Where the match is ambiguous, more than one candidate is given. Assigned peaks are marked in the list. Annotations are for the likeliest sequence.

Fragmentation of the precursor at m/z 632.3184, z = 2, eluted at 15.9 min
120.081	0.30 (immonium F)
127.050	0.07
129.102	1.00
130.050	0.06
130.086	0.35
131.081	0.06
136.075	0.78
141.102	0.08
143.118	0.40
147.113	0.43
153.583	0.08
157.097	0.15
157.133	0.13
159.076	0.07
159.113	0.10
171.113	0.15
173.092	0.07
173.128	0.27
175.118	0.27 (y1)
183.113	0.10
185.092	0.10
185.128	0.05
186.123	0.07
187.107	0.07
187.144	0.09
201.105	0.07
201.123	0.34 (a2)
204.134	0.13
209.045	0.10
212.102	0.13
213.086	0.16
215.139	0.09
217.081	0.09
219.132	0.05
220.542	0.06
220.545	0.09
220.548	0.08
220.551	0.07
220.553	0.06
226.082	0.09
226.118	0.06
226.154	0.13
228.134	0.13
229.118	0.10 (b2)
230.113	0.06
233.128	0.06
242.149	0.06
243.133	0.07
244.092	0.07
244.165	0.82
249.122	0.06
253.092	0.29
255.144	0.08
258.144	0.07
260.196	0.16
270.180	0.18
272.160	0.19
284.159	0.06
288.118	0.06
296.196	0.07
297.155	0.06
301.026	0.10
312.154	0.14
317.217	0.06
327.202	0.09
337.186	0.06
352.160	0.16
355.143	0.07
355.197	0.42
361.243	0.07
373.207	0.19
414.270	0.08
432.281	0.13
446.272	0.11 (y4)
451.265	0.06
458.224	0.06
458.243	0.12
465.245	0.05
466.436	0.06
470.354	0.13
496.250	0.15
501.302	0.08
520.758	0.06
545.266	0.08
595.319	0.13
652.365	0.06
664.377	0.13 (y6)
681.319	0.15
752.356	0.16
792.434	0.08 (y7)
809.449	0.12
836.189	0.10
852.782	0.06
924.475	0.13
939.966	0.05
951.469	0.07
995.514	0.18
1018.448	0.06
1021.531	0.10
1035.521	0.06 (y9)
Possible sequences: {"VENEQAFALSR": "90%"}
PTMs: none | Elemental formula: C54H86N16O19 | Calculated mass: 1262.6255 Da | Explained intensity: 10% | Cleavages seen: 5 of 10 | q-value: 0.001 | From protein: cysteine synthase (cysK, Q1Q2R6) | Residues: 244-254 | Species: Kuenenia stuttgartiensis | Observed mass: 1262.622 Da | Order not fixed by the main ion series: V1-E2, N3-E4, A6-F7, A8-S10

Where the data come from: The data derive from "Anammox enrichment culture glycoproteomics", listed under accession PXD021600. Species in the dataset: Candidatus Kuenenia stuttgartensis and Candidatus Brocadia sapporoensis. Proteolysis: trypsin. The measurements used Q Exactive as the mass spectrometer and HCD for fragmentation.